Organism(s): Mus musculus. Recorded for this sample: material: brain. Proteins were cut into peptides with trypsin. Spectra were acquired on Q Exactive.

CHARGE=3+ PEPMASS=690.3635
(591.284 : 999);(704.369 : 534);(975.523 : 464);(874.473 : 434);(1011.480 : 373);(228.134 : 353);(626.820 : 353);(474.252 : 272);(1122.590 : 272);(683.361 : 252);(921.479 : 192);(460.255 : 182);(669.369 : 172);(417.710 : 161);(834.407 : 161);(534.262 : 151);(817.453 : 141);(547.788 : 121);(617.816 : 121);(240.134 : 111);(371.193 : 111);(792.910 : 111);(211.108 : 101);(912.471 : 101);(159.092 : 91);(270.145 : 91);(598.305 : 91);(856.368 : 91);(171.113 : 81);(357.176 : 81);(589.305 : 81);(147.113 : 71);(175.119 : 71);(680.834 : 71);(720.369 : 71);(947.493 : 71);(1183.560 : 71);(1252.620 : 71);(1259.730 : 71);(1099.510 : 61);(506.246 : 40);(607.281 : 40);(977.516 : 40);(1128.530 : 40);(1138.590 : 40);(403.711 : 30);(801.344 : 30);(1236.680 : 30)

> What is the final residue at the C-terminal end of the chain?
Arginine (R)

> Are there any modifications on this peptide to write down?
No reportable modification.

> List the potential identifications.
VQEKPDHLFTGLIGGTSNR (99%)

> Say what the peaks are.
171.113: internal GL
175.119: y1
211.108: b2-NH3
228.134: b2
357.176: b3
417.710: b7++
474.252: b8++
534.262: y5
547.788: b9++
589.305: b10-H2O++
591.284: y6
598.305: b10++
617.816: b11-H2O++
626.820: b11++
683.361: b12++
704.369: y7
792.910: y15++
817.453: y8
834.407: b7
874.473: y9
912.471: y17-H2O++
921.479: y17++
947.493: b8
975.523: y10
1122.590: y11